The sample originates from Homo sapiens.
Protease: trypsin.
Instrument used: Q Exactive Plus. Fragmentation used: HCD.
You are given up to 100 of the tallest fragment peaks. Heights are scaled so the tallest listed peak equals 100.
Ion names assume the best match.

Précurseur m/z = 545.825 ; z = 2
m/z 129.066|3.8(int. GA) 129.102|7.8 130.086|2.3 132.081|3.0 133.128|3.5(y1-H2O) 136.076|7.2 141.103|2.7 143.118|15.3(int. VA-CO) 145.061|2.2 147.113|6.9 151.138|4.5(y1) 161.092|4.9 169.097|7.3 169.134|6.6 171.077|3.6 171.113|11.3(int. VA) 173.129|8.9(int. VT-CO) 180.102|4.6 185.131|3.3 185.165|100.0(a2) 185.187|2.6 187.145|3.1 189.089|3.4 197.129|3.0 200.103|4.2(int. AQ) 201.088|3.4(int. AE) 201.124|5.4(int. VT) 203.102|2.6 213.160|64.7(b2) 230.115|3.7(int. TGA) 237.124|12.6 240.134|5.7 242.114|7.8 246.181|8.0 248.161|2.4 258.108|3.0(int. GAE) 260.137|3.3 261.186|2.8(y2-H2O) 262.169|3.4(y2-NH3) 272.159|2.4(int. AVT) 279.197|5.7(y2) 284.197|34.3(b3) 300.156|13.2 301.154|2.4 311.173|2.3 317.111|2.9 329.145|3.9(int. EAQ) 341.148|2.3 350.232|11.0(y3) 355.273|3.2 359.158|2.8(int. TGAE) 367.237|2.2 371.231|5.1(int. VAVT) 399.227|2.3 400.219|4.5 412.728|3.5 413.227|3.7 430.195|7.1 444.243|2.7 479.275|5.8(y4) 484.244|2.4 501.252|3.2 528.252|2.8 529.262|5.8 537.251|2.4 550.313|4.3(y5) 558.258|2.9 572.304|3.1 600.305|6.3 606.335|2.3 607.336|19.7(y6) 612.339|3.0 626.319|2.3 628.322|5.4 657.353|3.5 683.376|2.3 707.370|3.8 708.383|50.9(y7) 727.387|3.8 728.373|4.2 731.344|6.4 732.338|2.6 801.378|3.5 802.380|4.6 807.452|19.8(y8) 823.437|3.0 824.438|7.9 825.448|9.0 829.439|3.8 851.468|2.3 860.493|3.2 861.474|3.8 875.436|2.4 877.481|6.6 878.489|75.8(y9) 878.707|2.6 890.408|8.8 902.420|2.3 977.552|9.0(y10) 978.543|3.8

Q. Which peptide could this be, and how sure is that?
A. IVAVTGAEAQK[Label:2H(4)] 99%

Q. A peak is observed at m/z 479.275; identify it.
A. Ion y4 is the peak at m/z 479.275: the last 4 residues (EAQK), charge 1+.

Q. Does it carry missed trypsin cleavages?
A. There are none.

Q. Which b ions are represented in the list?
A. b2 and b3.

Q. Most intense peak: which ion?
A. The ion a2 accounts for m/z 185.165: the first 2 residues (IV), charge 1+, minus CO.